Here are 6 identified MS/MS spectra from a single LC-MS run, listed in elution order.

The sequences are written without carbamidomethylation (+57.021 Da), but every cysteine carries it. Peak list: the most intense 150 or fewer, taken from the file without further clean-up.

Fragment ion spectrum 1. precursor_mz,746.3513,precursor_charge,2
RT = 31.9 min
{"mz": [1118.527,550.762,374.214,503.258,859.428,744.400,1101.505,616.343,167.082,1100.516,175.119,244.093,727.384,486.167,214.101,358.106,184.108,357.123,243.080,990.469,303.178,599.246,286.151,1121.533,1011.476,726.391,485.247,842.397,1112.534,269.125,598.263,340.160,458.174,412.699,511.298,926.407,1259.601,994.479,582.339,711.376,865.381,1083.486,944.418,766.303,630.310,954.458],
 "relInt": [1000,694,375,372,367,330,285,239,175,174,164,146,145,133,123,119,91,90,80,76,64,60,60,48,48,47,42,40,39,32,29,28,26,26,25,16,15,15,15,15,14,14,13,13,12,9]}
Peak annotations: 511.30 y4, 582.34 y5, 630.31 y11 2+, 711.38 y6, 954.46 y8, 1011.48 y9, 1112.53 y10, 1259.60 y11
Potential peptides:
  MTFTGNEEAHQVK (90%)
Order taken from the database: M1-T2, N6-E7, H10-K13

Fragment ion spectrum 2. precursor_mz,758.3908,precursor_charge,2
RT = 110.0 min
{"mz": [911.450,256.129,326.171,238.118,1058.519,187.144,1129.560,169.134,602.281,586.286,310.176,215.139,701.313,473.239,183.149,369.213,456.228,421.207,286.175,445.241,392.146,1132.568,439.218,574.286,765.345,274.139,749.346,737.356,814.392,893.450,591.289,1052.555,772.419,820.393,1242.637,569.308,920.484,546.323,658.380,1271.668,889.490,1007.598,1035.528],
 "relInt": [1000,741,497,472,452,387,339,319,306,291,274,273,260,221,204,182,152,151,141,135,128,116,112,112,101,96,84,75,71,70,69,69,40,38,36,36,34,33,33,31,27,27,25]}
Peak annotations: 187.14 internal TI-CO, 215.14 internal TI, 256.13 b3-H2O, 274.14 b3, 286.18 internal TIA, 310.18 y2, 326.17 internal PID, 369.21 b4-H2O, 392.15 internal DFE, 421.21 y3-H2O, 439.22 y3, 456.23 y7 2+, 473.24 internal FPID, 586.29 y4, 602.28 internal PIDFE, 701.31 y5, 765.35 internal PIDFEY, 814.39 y6, 911.45 y7, 1058.52 y8, 1129.56 y9, 1242.64 y10
Potential peptides:
  ATTIAFPIDFEYK (99%)
Order taken from the database: A1-T3, Y12-K13

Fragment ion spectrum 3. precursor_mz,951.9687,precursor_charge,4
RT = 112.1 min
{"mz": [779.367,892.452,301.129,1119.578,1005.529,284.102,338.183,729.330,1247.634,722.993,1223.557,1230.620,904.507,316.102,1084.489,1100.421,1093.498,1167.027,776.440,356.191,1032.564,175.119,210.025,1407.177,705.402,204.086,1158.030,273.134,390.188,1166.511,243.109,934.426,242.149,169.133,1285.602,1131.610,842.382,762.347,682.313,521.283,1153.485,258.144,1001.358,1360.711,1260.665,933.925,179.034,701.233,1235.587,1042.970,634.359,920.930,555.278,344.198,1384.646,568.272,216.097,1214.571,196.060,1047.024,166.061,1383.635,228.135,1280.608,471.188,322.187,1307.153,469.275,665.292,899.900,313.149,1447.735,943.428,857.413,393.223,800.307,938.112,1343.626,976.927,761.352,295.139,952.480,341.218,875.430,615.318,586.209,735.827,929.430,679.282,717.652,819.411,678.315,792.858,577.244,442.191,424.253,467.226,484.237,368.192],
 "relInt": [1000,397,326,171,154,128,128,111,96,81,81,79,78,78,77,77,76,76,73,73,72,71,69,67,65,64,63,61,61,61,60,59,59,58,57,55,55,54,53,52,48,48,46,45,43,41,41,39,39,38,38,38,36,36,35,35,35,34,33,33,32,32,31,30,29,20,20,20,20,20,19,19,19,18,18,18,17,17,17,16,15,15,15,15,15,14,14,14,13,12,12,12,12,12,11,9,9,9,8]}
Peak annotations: 175.12 y1, 216.10 internal TN, 228.14 internal LN, 242.15 internal LQ, 243.11 internal QN, 258.14 internal KE, 273.13 a2, 295.14 internal PNT-H2O, 301.13 b2, 313.15 internal PNT, 338.18 y2, 341.22 internal NLL, 356.19 internal LQN, 390.19 y6 2+, 442.19 internal PNTE, 467.23 y3, 469.28 internal LLQN, 568.27 y4, 586.21 internal PGSNDD, 615.32 y10-H2O 2+, 665.29 y5-NH3, 679.28 b12 2+, 682.31 y5, 735.83 b13 2+, 761.35 y6-H2O, 762.35 y6-NH3, 779.37 y6, 792.86 b14 2+, 842.38 b15 2+, 875.43 y7-NH3, 892.45 y7, 976.93 b19-NH3 2+, 1001.36 b9, 1005.53 y8, 1084.49 b21-NH3 2+, 1100.42 b10, 1119.58 y9, 1166.51 b22 2+, 1230.62 y10-NH3, 1247.63 y10, 1343.63 b25 2+, 1360.71 y11
Potential peptides:
  YHPGSNDDDVKELNVGGATNTFLLQNLLPNTEYR (99%)
Order taken from the database: Y1-H2, P3-D9, K11-E12, G16-F22

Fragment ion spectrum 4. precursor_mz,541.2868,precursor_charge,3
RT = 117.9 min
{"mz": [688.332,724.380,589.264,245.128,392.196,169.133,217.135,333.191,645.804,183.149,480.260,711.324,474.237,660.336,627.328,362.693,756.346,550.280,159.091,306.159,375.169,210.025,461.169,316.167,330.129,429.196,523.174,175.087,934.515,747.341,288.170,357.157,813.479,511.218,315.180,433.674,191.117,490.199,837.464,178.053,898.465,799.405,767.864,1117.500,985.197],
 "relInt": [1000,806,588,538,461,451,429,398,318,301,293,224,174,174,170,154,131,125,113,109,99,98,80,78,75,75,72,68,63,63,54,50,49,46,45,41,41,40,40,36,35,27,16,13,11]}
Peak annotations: 159.09 immonium W, 217.14 internal PF-CO, 245.13 internal PF, 315.18 y2-H2O, 316.17 y2-NH3, 330.13 internal DVD, 333.19 y2, 357.16 b3-H2O, 362.69 y5 2+, 375.17 b3, 392.20 internal PFF, 429.20 internal DVDV, 461.17 internal MDVD, 474.24 b4, 480.26 y3, 589.26 b5, 627.33 y4, 660.34 a6, 688.33 b6, 724.38 y5, 837.46 y6, 898.47 b8, 934.52 y7
Potential peptides:
  KMDVDVPLPFFWK (99%)
Order taken from the database: K1-D3, W12-K13

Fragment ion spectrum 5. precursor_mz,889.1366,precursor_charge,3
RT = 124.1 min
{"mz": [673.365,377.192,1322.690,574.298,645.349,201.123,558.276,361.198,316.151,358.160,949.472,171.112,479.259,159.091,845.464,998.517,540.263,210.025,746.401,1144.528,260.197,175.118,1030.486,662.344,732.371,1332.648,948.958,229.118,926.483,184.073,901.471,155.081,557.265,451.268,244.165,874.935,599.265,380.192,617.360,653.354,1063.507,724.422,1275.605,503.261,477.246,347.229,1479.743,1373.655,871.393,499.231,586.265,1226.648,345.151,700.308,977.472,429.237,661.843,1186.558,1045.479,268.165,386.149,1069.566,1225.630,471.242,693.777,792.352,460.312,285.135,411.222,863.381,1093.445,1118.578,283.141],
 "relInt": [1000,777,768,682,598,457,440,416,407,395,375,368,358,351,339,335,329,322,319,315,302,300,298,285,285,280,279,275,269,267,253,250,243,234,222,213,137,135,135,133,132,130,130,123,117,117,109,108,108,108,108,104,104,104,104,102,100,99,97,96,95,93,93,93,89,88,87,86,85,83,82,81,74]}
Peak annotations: 201.12 b2, 260.20 y2, 268.17 internal AVP, 283.14 internal PNA, 316.15 b3, 347.23 y3, 358.16 internal DLE, 380.19 internal PPNA, 411.22 b4-H2O, 429.24 b4, 460.31 y4, 471.24 internal IDLE, 477.25 internal PPPNA, 479.26 internal PPNAV, 503.26 internal PPPPN, 540.26 b5-H2O, 558.28 b5, 574.30 internal PPPPNA, 599.27 internal PGLESD, 653.35 b6-H2O, 661.84 y12 2+, 724.42 y6, 926.48 y8, 1225.63 y11, 1226.65 b12-H2O, 1322.69 y12
Potential peptides:
  SIDLEIPPPPNAVPGLESDTYISIK (90%)
Order taken from the database: S1-I2, I6-V13, G15-E17, S18-D19, T20-Y21, I24-K25

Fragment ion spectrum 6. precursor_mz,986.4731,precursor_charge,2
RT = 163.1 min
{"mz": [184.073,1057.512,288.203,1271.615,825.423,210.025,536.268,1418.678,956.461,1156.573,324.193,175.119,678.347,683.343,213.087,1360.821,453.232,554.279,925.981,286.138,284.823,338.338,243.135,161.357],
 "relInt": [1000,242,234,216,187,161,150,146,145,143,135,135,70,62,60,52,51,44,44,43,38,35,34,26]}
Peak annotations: 175.12 y1, 243.14 internal IE, 288.20 y2, 324.19 b3, 453.23 b4, 536.27 b5-H2O, 554.28 b5, 678.35 y5, 683.34 b6-H2O, 825.42 y6, 956.46 y7, 1057.51 y8, 1156.57 y9, 1271.62 y10, 1418.68 y11
Potential peptides:
  (-17.03)-QVIETFDVTMFFQDLR (90%)
Order taken from the database: Q1-I3, F12-D14

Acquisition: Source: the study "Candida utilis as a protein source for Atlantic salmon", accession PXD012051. Material from Salmo salar was analysed. The sample: material: blood plasma. Digestion enzyme: trypsin. Analysis was carried out on Q Exactive.